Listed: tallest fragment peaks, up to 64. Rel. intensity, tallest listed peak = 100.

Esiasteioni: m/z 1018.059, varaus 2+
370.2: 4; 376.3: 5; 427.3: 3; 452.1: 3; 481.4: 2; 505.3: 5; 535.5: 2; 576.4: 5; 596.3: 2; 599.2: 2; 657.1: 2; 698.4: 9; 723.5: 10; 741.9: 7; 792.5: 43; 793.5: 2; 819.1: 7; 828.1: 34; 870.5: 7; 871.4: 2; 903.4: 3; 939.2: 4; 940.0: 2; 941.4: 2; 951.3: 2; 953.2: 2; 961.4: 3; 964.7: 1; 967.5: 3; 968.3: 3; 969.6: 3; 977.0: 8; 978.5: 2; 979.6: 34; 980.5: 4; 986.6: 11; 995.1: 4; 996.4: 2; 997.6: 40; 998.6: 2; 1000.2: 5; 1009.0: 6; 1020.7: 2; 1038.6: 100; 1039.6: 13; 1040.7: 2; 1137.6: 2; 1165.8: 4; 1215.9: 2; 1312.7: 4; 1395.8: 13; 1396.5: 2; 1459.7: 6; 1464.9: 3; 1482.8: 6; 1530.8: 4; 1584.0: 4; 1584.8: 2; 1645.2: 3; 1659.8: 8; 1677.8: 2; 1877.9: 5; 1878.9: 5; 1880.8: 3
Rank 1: (tmt)-C(triox)ATSK(tmt)PAFFAEK(tmt)
ID confidence: strong, 90%
Calculated mass: 2034.1064 Da | Matched intensity: 80% | Bonds covered: 11 of 11 | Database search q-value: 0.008 | Organism: Homo sapiens | Measured neutral mass: 2034.103 Da
Fragment matches: {"376.3": "y1", "452.1": "b2", "505.3": "y2", "576.4": "y3", "698.4": "y8(2+)", "723.5": "y4", "741.9": "y9(2+)", "792.5": "y10(2+)", "819.1": "y11-H2O(2+)", "828.1": "y11(2+)", "870.5": "y5", "871.4": "y5 isotope", "941.4": "y6", "969.6": "a5", "979.6": "b5-H2O", "997.6": "b5", "998.6": "b5 isotope", "1009.0": "precursor-H2O(2+)", "1020.7": "y7-H2O", "1038.6": "y7", "1039.6": "y7 isotope", "1165.8": "b7", "1312.7": "b8", "1395.8": "y8", "1459.7": "b9", "1464.9": "y9-H2O", "1482.8": "y9", "1530.8": "b10", "1584.0": "y10", "1584.8": "y10 isotope", "1659.8": "b11"}

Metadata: The sample comes from Homo sapiens. Sample details: fraction: 18. Digestion of the proteins employed trypsin. How were the spectra acquired? On Orbitrap Fusion Lumos, using CID. Fragments were measured at unit resolution, so match them within 0.5 m/z.